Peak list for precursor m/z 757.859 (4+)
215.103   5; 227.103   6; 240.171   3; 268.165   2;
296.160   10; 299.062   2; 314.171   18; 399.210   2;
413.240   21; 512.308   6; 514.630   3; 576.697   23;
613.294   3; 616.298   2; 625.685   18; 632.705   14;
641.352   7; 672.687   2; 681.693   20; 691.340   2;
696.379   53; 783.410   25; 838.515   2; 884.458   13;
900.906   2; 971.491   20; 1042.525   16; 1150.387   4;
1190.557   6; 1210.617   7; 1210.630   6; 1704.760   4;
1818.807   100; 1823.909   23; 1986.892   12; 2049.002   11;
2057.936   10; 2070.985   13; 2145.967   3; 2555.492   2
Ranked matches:
1. ATVVVEAT[+79.9663]EPEPSGSIGNPAASTSPSLSHR	30%
2. AT[+79.9663]VVVEATEPEPSGSIGNPAASTSPSLSHR	30%
3. ATVVVEATEPEPSGS[+79.9663]IGNPAASTSPSLSHR	10%
4. ATVVVEATEPEPS[+79.9663]GSIGNPAASTSPSLSHR	10%
Too few site-determining ions to place the modification firmly.
Neutral mass: 3027.407 Da
Peak labels (first sequence): 1818.807 = b18; 696.379 = y6; 783.410 = y7; 971.491 = y9; 1042.525 = y10; 884.458 = y8; 1986.892 = b20; 2049.002 = y21; 2057.936 = b21; 1210.617 = y12; 227.103 = int. EP; 1704.760 = b17; 399.210 = y3; 691.340 = y14^2

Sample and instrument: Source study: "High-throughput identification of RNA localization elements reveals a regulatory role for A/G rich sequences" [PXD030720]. organism=Mus musculus. Sample conditions: material: RNA pull-down eluate from differentiated neuronal cell lysate; extract: desthiobiotinylated RNA affinity purification. The protease used was trypsin. The mass spectrometer was Q Exactive HF. Where isotope peaks gave a fragment's charge, it was converted to its singly charged m/z.